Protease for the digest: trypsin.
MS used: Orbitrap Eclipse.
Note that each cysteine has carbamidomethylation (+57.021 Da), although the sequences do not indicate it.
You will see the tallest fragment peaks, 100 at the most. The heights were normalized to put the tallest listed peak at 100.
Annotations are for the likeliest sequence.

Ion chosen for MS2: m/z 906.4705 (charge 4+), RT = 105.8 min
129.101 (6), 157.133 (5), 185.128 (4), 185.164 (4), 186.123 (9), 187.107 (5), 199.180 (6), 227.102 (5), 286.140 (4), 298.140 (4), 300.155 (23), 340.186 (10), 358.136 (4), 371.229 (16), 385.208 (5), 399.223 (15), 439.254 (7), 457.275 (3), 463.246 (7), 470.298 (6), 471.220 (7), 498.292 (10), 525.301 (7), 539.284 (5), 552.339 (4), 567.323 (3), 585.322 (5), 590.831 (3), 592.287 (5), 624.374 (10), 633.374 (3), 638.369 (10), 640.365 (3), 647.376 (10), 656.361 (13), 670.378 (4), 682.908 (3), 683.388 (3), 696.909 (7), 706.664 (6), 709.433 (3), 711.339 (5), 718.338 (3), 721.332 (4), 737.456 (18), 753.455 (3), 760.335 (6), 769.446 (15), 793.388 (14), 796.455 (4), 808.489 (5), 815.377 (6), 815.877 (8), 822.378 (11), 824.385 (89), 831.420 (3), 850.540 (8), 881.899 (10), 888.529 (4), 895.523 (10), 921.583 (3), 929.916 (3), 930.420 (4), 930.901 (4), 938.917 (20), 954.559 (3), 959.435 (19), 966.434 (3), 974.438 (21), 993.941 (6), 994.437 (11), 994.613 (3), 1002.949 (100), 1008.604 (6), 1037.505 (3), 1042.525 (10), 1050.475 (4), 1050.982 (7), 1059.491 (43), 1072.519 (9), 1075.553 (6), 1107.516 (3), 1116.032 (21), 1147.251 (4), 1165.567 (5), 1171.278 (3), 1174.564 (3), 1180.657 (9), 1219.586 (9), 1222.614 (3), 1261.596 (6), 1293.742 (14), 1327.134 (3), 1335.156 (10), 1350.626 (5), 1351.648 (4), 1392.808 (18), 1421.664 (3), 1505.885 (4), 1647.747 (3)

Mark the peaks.
463.246 -> y3 | 592.287 -> y4 | 721.332 -> y5 | 822.378 -> y6 | 959.435 -> y7 | 1072.519 -> y8 | 1219.586 -> y9 | 1350.626 -> y10 | 1421.664 -> y11 | 711.339 -> y11^2 | 1647.747 -> y13 | 824.385 -> y13^2 | 881.899 -> y14^2 | 938.917 -> y15^2 | 974.438 -> y16^2 | 1002.949 -> y17^2 | 1059.491 -> y18^2 | 706.664 -> y18^3 | 1116.032 -> y19^2 | 1165.567 -> y20^2 | 1335.156 -> y23^2 | 1042.525 -> y28^3 | 1075.553 -> y29^3 | 185.128 -> b2 | 300.155 -> b3 | 399.223 -> b4 | 498.292 -> b5 | 585.322 -> b6 | 656.361 -> b7 | 769.446 -> b8 | 954.559 -> b10 | 1180.657 -> b12 | 590.831 -> b12^2 | 1293.742 -> b13 | 647.376 -> b13^2 | 1392.808 -> b14 | 696.909 -> b14^2 | 1505.885 -> b15 | 753.455 -> b15^2 | 129.101 -> y1-18 | 471.220 -> y7-18^2 | 815.377 -> y13-18^2 | 815.877 -> y13-17^2 | 929.916 -> y15-18^2 | 993.941 -> y17-18^2 | 994.437 -> y17-17^2 | 1050.982 -> y18-17^2 | 1107.516 -> y19-17^2 | 638.369 -> b13-18^2 | 157.133 -> a2 | 371.229 -> a4 | 470.298 -> a5 | 186.123 -> int(GK) | 187.107 -> int(VS) | 227.102 -> int(PE) | 286.140 -> int(ADV) | 298.140 -> int(PEA) | 340.186 -> int(PEL) | 358.136 -> int(GAND) | 385.208 -> int(ADVV) | 439.254 -> int(PELV) | 552.339 -> int(PELVI) | 930.420 -> y15-18^2 13C

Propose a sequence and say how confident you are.
LADVVSAIGKPELVIIGANDPEAMFLHTEECRK, 99%
Probably mixed in: DIPNISDEVLADLDER (2+, m/z 907.44): 718.338 -> y6 | 831.420 -> y7 | 1174.564 -> y10 | 1261.596 -> y11